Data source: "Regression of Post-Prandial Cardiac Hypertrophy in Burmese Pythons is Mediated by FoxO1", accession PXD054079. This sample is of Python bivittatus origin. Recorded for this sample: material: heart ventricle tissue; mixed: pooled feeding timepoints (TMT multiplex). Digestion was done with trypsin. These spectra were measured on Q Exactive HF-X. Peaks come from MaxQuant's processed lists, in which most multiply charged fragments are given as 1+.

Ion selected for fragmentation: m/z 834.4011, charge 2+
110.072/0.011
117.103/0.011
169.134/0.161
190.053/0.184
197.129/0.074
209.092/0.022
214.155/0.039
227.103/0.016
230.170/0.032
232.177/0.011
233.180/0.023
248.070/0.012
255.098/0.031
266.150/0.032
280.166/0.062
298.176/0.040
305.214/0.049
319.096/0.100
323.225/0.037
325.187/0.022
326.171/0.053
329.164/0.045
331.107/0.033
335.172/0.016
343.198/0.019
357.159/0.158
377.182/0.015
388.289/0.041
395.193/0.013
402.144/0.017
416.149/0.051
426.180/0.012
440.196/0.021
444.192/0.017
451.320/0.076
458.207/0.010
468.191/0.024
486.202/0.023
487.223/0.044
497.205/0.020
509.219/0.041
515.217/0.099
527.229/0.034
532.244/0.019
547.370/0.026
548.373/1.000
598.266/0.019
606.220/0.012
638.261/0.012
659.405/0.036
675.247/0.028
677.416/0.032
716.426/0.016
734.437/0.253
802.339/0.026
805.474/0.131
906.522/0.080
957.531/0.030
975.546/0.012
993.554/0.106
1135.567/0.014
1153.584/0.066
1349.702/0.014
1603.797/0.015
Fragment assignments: {"int(PV-CO)": 169.134, "b1": 190.053, "int(PV)": 197.129, "int(EP-H2O)": 209.092, "int(EP)": 227.103, "int(C[+57.0215]S)": 248.070, "b2-CH4SO": 255.098, "tag ion": 305.214, "b2": 319.096, "int(EPV)": 326.171, "int(PVC[+57.0215])": 357.159, "b3": 416.149, "int(PVC[+57.0215]S)": 444.192, "y1": 451.320, "int(EPVC[+57.0215])": 486.202, "a4": 487.223, "b4-H2O": 497.205, "b4": 515.217, "y2": 548.373, "y3-H2O": 659.405, "b5": 675.247, "y3": 677.416, "y4-H2O": 716.426, "y4": 734.437, "y5": 805.474, "y6": 906.522, "y7-H2O": 975.546, "y7": 993.554, "y8-H2O": 1135.567, "y8": 1153.584, "y10": 1349.702}
Shortlist:
1. [+42.0106]-M[+15.9949]EPVC[+57.0215]STAGEPK[+304.2071] 99%
PTMs: acetylation on the N-terminus, oxidation on M1, carbamidomethylation on C5 and a TMTpro tag on K12
Precursor mass error: +0.6 ppm
Matched intensity: 78%
Bond coverage: 11 of 11
Protein match: COX assembly mitochondrial protein (CMC1, A0A9F2R736)
Protein positions: 1-12
Stretches of unproven order: none